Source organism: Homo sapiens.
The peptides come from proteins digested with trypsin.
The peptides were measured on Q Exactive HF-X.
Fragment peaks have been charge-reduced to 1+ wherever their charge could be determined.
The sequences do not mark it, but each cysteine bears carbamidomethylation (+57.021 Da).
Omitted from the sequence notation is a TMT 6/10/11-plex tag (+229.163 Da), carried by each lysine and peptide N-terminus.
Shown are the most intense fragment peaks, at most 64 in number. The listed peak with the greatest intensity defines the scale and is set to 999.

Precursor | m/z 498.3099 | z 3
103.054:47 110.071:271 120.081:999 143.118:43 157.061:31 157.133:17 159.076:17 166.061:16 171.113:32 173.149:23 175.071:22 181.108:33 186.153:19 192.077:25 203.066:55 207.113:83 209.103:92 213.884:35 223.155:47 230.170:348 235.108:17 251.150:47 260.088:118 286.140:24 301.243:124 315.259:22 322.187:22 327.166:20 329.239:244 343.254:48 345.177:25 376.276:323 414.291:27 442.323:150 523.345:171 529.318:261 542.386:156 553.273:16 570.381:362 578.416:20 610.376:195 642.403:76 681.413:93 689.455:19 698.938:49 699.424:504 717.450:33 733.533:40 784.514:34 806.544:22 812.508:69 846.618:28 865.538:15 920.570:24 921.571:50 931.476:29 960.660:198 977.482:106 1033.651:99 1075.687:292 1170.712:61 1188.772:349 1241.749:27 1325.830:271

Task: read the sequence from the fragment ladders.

Precursor m/z 498.3099, charge 3+, neutral mass 1491.908 Da.

y series, reading in from the C-terminus, initial value water plus a proton (19.018):
y1 376.276: +357.258 = K(+229.16)
y2 523.345: +147.069 = F
y3 610.376: +87.031 = S
y4 681.413: +71.037 = A
MH+ exceeds the last y ion by 811.50, corresponding to a stretch of undetermined residues

We read the b series from the N-terminus, starting from a proton (1.007):
b1 343.254: +342.247 = L/I with the terminal +229.16
b2 414.291: +71.037 = A
b3 529.318: +115.027 = D
b4 642.403: +113.085 = L/I
b5 699.424: +57.021 = G
b6 812.508: +113.084 = L/I

IADLGLASFK is the matched peptide, and its calculated mass is 1491.907 Da. These steps cannot tell L from I.

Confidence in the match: firm, 99%
Fragment ions:
y1	376.276
y2	523.345
y3	610.376
y4	681.413
b1	343.254
b2	414.291
b3	529.318
b4	642.403
b5	699.424
b6	812.508
b7-18	865.538
a1	315.259
a6	784.514
int DLG	286.140
imm. F	120.081
tag ion	230.170